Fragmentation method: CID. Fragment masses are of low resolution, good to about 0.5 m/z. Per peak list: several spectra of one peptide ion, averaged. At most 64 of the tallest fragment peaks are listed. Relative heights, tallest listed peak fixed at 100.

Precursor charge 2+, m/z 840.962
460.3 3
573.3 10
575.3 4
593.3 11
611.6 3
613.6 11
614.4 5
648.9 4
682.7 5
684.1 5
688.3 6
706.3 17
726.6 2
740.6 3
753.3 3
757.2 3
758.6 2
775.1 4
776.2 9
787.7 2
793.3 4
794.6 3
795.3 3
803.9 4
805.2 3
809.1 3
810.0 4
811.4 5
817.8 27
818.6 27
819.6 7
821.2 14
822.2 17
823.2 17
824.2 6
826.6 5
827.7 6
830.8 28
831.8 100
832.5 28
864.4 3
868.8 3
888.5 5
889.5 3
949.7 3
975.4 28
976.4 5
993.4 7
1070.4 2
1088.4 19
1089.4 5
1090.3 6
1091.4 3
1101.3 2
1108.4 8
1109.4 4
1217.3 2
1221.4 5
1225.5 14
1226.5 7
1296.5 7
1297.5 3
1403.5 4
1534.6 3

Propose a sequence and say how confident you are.
#1 EALAAHLSAEDISILK - near certain, 99%

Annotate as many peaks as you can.
precursor-H2O++ at 831.8 | y_9 at 975.4 | y_10 at 1088.4 | b_7 at 706.3 | y_11 at 1225.5 | y_11++ at 613.6 | b_6 at 593.3 | y_5 at 573.3 | y_15++ or b_8-NH3 at 776.2 | b_11 at 1108.4 | b_10 at 993.4 | y_11 13C at 1226.5 | y_8 at 888.5 | y_9 13C at 976.4 | y_10 13C at 1089.4 | b_12 at 1221.4 | b_11 13C at 1109.4 | y_12++ at 648.9 | b_6-H2O at 575.3 | b_8 at 793.3 | y_4 at 460.3 | b_15 at 1534.6 | y_8 13C at 889.5 | b_9 at 864.4 | y_10-H2O at 1070.4

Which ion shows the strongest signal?
You are looking at precursor-H2O++ at m/z 831.8, which corresponds to the whole peptide after loss of water.

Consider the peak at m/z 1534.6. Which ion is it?
Peak at m/z 1534.6, assigned b_15: the first 15 residues (EALAAHLSAEDISIL), charge 1+.

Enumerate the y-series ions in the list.
y4, y5, y8, y9, y10, y11 and y12.